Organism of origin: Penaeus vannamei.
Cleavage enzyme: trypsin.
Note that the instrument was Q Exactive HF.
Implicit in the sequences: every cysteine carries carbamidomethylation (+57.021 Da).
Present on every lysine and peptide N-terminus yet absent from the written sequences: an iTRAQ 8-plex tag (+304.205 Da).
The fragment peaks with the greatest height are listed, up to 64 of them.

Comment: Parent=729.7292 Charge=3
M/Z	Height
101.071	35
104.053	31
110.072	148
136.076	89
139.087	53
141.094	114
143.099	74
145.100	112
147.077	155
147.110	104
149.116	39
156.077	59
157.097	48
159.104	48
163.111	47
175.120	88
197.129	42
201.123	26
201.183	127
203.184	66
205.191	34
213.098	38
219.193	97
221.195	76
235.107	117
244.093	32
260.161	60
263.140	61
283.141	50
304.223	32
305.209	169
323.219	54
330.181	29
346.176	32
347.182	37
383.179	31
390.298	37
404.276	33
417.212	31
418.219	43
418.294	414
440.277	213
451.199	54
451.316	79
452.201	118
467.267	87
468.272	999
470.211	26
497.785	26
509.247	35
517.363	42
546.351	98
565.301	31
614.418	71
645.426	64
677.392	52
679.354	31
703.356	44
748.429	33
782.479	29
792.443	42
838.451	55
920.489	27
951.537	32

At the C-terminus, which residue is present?
K, lysine.

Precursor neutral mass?
The expression (m/z − 1.00728) × 3 evaluates to 2186.166 Da.

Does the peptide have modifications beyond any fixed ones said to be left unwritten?
Yes, the peptide bears deamidation on N6.

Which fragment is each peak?
m/z 451.316: y1 +K
m/z 703.356: y9^2+
m/z 418.294: b1 +L
m/z 517.363: b2 +V
m/z 645.426: b3 +Q
m/z 782.479: b4 +H
m/z 440.277: b5^2+ +P
m/z 497.785: b6^2+ +N(deam)
m/z 390.298: a1
m/z 101.071: immonium Q
m/z 104.053: immonium M
m/z 110.072: immonium H
m/z 136.076: immonium Y

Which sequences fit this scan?
LVQHPN(deam)SYFMDVK
Certainty: good, 90%

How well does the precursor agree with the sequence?
Calculated m/z: 729.7291; error: +0.1 ppm.

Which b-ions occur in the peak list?
b1, b2, b3, b4, b5 and b6.